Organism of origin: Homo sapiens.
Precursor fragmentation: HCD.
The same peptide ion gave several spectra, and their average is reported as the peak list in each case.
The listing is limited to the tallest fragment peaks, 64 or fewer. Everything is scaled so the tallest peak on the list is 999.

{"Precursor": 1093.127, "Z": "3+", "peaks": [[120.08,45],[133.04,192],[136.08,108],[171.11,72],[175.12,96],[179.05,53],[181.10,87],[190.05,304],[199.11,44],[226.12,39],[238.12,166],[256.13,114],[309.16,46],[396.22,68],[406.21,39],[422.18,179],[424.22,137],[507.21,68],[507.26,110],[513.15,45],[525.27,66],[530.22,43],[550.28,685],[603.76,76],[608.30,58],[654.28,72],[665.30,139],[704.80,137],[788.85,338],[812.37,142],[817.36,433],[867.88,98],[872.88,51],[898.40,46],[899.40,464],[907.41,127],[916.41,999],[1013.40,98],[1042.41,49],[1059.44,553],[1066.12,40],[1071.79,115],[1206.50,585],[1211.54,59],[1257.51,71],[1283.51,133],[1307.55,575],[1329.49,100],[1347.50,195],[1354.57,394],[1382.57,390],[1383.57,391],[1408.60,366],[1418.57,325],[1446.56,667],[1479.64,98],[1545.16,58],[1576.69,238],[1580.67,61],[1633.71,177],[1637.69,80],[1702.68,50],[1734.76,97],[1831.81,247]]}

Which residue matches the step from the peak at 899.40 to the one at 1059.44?
It works out to 160.04, which fits cysteine (C) with carbamidomethylation (residue mass 160.03).

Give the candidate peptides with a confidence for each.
{"(+42.01)-M(+15.99)YC(+57.02)C(+57.02)ALRSC(+57.02)SVPTGPATTFC(+57.02)SFDKSC(+57.02)R": "99%"}

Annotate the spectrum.
916.41 y16^2+
550.28 y4
1446.56 b11
1206.50 y9
1307.55 y10
1059.44 y8
899.40 y7
817.36 y14^2+
1383.57 b11-CH4SO iso1
1382.57 b11-CH4SO
1408.60 y11
788.85 y13^2+
1418.57 a11
190.05 b1
1831.81 y16
1576.69 y13
1347.50 b10
133.04 C(cam) immonium
422.18 y3
1633.71 y14
238.12 int. PTG-H2O
812.37 y6
665.30 y5
704.80 y11^2+
424.22 int. PTGPA
1283.51 b10-CH4SO
907.41 y16-H2O^2+
1071.79 precursor-CH4SO^3+
256.13 int. PTG
136.08 Y immonium
1329.49 b10-H2O
1013.40 b7
867.88 y15^2+
1479.64 y12
1734.76 y15
175.12 y1
181.10 int. PT-H2O
1637.69 b14-CH4SO
603.76 y9^2+
654.28 y10^2+
171.11 int. PT-CO
507.21 b7^2+
525.27 int. PTGPAT
1580.67 b13-CH4SO
1042.41 y8-NH3
120.08 F immonium
513.15 b3
199.11 int. PT
530.22 y8^2+
226.12 int. GPA

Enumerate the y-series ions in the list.
y1, y3, y4, y5, y6, y7, y8, y9, y10, y11, y12, y13, y14, y15 and y16.

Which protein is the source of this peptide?
Keratin-associated protein 3-1 (KRTAP3-1, Q9BYR8), residues 1 to 27.

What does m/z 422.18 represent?
Assignment for m/z 422.18: y3, i.e. the last 3 residues (SCR), charge 1+.

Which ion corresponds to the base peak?
Assignment for m/z 916.41: y16^2+, i.e. the last 16 residues (PTGPATTFCSFDKSCR), charge 2+.